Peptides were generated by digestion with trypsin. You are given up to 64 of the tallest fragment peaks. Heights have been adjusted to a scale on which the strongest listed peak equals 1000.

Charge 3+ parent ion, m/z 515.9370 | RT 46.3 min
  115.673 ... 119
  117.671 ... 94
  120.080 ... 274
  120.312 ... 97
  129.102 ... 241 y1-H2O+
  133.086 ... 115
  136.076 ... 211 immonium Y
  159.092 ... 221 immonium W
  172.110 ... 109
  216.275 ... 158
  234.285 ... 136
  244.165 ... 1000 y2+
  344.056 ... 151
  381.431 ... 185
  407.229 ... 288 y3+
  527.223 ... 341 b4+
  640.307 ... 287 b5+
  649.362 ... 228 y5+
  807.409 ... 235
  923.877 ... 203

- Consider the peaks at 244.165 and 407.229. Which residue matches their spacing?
  Taking the difference yields 163.064, in agreement with tyrosine (Y), residue mass 163.063.

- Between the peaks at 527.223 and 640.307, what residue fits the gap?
  gap=113.084; residue=leucine or isoleucine (L/I); residue mass=113.084

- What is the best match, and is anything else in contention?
  NPWEIVTGEIYPK
Estimated probability: 99%

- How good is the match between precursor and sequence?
  By calculation the m/z is 515.9364, which means an error of +1.1 ppm.

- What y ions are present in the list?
  y2, y3 and y5.